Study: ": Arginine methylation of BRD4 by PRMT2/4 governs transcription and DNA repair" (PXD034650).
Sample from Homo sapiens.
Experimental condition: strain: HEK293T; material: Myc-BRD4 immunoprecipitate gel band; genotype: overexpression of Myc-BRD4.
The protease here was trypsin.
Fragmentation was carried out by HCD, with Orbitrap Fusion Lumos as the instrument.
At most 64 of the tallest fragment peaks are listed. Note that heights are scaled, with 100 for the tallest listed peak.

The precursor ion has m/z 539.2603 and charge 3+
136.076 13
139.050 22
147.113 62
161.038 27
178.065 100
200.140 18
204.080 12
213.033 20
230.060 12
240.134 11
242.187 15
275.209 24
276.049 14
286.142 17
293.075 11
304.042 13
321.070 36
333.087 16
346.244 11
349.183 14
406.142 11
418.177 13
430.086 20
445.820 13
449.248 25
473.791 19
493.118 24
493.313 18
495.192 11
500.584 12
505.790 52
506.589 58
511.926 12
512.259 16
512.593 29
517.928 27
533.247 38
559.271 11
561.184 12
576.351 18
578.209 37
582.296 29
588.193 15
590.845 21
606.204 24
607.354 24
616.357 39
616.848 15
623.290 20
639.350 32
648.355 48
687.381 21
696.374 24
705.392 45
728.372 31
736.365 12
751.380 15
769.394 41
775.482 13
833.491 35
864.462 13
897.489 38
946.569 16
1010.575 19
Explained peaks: 147.113 y1, 275.209 y2, 346.244 y3, 493.313 y4, 769.394 y6, 897.489 y7, 449.248 y7++, 1010.575 y8, 505.790 y8++, 590.845 y10++, 648.355 y11++, 728.372 y12++, 321.070 b2, 493.118 b4, 606.204 b5, 576.351 y5-CH4SO, 705.392 y6-CH4SO, 751.380 y6-H2O, 833.491 y7-CH4SO, 946.569 y8-CH4SO, 473.791 y8-CH4SO++, 616.357 y11-CH4SO++, 639.350 y11-H2O++, 696.374 y12-CH4SO++, 588.193 b5-H2O, 293.075 a2, 578.209 a5, 517.928 precursor-CH4SO+++, 286.142 S[Formyl]GI internal, 333.087 C[Carbamidomethyl]S[Formyl]G internal, 495.192 EM[Oxidation]FA internal
ID: C[Carbamidomethyl]C[Carbamidomethyl]S[Formyl]GILKEM[Oxidation]FAKK 90%
Mods: carbamidomethylation on C1, carbamidomethylation on C2, formylation on S3 and oxidation on M9
Elemental formula: C68H114N18O21S3
Backbone bonds with an ion: 11 of 12
Protein's organism: Homo sapiens
Neutral mass: 1614.759 Da